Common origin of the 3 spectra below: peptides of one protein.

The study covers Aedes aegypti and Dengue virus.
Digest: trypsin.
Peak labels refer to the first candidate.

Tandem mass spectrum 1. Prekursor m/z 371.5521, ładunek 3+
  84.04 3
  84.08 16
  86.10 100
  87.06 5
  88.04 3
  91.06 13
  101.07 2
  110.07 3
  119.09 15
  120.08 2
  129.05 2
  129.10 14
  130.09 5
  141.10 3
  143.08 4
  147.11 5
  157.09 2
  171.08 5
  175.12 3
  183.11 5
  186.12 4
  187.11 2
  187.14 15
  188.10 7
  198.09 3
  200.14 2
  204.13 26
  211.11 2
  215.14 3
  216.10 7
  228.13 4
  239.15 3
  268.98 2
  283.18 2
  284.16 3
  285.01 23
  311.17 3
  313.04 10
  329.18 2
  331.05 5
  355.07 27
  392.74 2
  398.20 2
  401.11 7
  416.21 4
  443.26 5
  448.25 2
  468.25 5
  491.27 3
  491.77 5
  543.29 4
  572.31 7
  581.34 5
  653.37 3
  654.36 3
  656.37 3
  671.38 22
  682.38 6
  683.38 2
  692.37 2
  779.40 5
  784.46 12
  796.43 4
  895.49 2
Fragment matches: y_1 +K at 147.11, y_2 +G at 204.13, y_4 +PD at 416.21, y_5 +R at 572.31, y_6 +V at 671.38, y_7 +L at 784.46, y_7++ at 392.74, y_8++ +T at 443.26, b_2 +IN at 228.13, b_3 +T at 329.18, y_1-H2O at 129.10, y_1-NH3 at 130.09, y_2-H2O at 186.12, y_2-NH3 at 187.11, y_4-H2O at 398.20, y_6-H2O at 653.37, y_6-NH3 at 654.36, y_9-H2O++ at 491.27, y_9-NH3++ at 491.77, b_2-NH3 at 211.11, b_3-H2O at 311.17, a_2 at 200.14, int(TL-CO) at 187.14, int(NT-CO) at 188.10, int(NT-H2O) at 198.09, int(TL) at 215.14, int(NT) at 216.10, int(VRPD) at 468.25, Imm-K-NH3 at 84.08, Imm-L/I at 86.10, Imm-N at 87.06, Imm-D at 88.04
Peptide call: INTLVRPDGK, probability 99%

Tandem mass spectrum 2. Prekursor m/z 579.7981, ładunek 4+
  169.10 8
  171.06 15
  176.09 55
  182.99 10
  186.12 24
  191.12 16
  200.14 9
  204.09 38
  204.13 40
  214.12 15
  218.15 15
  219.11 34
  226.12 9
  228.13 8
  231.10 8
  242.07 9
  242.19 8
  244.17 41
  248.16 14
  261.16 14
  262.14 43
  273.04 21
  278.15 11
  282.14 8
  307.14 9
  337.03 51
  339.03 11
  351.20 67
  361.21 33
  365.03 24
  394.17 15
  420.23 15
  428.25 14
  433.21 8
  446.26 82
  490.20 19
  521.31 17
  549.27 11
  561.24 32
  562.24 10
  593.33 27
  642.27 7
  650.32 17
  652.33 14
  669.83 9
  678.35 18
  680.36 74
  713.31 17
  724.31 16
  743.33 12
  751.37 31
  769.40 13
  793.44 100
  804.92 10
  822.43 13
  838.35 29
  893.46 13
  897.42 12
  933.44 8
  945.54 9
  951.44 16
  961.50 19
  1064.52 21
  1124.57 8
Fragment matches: y_2 +MK at 278.15, y_4 +AA at 420.23, y_5 +E at 549.27, y_6 +T at 650.32, y_7 +T at 751.37, y_9 +PL at 961.50, y_10 +Y at 1124.57, b_4 at 490.20, b_5 +A at 561.24, b_6 +Y at 724.31, b_7 +N at 838.35, b_8 +I at 951.44, b_9 +I at 1064.52, b_11++ +KY at 678.35, b_18+++ at 680.36, b_8-H2O at 933.44, b_11-NH3++ at 669.83
Peptide call: SRMDAYNIIKYPLTTEAAMK, probability 99%

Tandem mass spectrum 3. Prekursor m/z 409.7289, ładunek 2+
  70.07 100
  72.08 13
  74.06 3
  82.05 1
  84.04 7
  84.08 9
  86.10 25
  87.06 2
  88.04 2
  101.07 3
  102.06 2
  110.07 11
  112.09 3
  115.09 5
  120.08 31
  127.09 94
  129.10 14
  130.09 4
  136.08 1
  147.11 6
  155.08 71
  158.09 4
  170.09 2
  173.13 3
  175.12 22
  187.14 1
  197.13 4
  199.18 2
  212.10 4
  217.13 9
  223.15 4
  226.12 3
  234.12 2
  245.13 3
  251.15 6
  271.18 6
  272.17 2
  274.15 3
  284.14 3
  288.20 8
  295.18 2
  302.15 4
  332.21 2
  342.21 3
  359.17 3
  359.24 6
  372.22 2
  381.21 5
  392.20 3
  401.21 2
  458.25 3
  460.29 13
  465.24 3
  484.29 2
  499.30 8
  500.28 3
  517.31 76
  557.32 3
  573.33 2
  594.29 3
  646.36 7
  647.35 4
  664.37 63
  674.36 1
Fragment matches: y_1 +R at 175.12, y_2 +L at 288.20, y_3 +A at 359.24, y_4 +T at 460.29, y_5 +G at 517.31, y_6 +F at 664.37, y_7++ +P at 381.21, b_2 +GP at 155.08, b_3 +F at 302.15, b_4 +G at 359.17, y_1-NH3 at 158.09, y_2-NH3 at 271.18, y_3-NH3 at 342.21, y_5-H2O at 499.30, y_5-NH3 at 500.28, y_6-H2O at 646.36, y_6-NH3 at 647.35, y_7-H2O++ at 372.22, b_3-H2O at 284.14, a_2 at 127.09, a_3 at 274.15, precursor-NH3++ at 401.21, int(PF-CO) at 217.13, int(PF) at 245.13, Imm-P at 70.07, Imm-T at 74.06, Imm-L/I at 86.10, Imm-R-NH3 at 112.09, Imm-F at 120.08
Peptide call: GPFGTALR, probability 99%

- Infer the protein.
  AAEL017516-PB (AaeL_AAEL017516, A0A1S4G6Y9, Aedes aegypti).

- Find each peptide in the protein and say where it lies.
  GPFGTALR (261-268), SRMDAYNIIKYPLTTEAAMK (299-318), INTLVRPDGK (354-363).

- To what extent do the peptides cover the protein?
  38/386 residues (10%).